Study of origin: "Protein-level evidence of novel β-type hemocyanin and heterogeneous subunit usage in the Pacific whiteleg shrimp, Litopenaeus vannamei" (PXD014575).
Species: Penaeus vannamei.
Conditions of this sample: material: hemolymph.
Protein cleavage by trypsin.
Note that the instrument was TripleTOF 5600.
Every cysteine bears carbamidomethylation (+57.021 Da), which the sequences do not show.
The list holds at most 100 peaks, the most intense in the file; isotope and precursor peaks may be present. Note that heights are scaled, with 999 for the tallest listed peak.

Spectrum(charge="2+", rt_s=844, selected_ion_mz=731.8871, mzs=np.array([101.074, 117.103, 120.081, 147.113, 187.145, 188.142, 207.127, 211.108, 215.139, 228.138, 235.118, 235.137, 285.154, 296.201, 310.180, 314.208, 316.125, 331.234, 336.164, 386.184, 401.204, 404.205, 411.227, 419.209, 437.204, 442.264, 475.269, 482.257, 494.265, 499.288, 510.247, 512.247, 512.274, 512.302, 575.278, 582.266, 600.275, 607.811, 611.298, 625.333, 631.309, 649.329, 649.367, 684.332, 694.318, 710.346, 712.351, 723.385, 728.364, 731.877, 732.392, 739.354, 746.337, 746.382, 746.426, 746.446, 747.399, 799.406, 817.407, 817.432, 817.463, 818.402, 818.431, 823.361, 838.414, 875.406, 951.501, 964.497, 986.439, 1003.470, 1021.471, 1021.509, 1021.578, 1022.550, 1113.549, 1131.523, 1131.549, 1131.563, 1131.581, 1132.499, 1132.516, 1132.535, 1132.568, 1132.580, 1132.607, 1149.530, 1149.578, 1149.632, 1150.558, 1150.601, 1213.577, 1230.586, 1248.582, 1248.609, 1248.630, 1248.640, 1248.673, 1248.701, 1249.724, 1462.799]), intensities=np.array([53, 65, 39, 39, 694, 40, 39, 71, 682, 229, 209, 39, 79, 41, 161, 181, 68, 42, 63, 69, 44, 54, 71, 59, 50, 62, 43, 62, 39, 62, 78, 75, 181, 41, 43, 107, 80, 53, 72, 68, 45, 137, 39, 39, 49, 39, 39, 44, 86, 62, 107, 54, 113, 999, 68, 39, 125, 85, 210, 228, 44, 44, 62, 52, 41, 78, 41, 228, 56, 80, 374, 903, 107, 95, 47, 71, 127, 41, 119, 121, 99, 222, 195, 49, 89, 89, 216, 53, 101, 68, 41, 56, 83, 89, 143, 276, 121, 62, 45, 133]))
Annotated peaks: 120.081: imm. F, 147.113: y(1), 187.145: a(2), 215.139: b(2), 235.118: int. PH, 285.154: int. VQG, 296.201: b(3)-H2O, 310.180: y(2), 314.208: b(3), 411.227: y(3), 442.264: b(4), 482.257: b(5)-NH3, 494.265: y(4)-H2O, 499.288: b(5), 512.274: y(4), 575.278: y(10) 2+, 600.275: int. PHTTY, 631.309: y(5)-H2O, 649.329: y(5), 723.385: precursor-NH3 2+, 728.364: y(6)-H2O, 746.382: y(6), 799.406: y(7)-H2O, 817.432: y(7), 818.431: y(7) M+1, 951.501: b(9), 964.497: y(8), 1021.509: y(9), 1131.563: y(10)-H2O, 1132.535: y(10)-NH3, 1149.578: y(10), 1248.640: y(11)
Putative peptide: TIVQGFAPHTTYK
Certainty: very strong
Other possibilities: nothing close
Monoisotopic mass: 1461.7616 Da | Explained intensity: 54% | Neutral mass: 1461.760 Da | Order taken from the database: T1-I2